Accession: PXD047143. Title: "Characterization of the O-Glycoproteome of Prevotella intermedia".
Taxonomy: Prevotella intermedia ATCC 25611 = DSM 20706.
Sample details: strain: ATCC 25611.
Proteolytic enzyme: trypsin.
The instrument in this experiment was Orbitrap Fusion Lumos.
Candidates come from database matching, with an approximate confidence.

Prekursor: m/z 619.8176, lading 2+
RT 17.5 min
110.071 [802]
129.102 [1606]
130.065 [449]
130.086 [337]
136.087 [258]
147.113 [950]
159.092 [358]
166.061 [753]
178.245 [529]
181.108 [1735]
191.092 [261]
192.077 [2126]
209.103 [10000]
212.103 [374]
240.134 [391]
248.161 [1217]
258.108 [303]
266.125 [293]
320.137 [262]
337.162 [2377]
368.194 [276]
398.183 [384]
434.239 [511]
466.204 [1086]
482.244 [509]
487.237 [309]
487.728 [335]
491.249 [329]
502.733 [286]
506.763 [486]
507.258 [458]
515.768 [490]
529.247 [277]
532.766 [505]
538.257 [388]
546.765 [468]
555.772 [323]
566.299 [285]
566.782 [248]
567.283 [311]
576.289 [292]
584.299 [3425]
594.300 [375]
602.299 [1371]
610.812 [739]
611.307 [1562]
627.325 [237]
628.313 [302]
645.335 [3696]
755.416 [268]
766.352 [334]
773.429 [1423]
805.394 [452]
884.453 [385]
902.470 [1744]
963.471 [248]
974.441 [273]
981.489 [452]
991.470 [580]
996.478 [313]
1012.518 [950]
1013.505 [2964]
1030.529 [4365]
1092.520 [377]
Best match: AHQEKPNWTK
Confidence: confident, 99%
Alternatives: none
Mods: none
Monoisotopic mass: 1237.6204 Da
Precursor mass error: +0.2 ppm
Explained intensity: 82%
Order not fixed by the main ion series: P6-N7
Fragment assignments:
* 147.113 = y1
* 248.161 = y2
* 434.239 = y3
* 645.335 = y5
* 773.429 = y6
* 902.470 = y7
* 1030.529 = y8
* 515.768 = y8^2
* 584.299 = y9^2
* 209.103 = b2
* 337.162 = b3
* 466.204 = b4
* 594.300 = b5
* 805.394 = b7
* 991.470 = b8
* 1092.520 = b9
* 546.765 = b9^2
* 129.102 = y1-18
* 130.086 = y1-17
* 627.325 = y5-18
* 628.313 = y5-17
* 755.416 = y6-18
* 884.453 = y7-18
* 1012.518 = y8-18
* 1013.505 = y8-17
* 506.763 = y8-18^2
* 507.258 = y8-17^2
* 191.092 = b2-18
* 320.137 = b3-17
* 576.289 = b5-18
* 974.441 = b8-17
* 487.237 = b8-18^2
* 487.728 = b8-17^2
* 181.108 = a2
* 610.812 = precursor-18^2
* 611.307 = precursor-17^2
* 212.103 = internal PN
* 258.108 = internal QE
* 266.125 = internal HQ
* 398.183 = internal PNW
* 110.071 = Imm-H
* 159.092 = Imm-W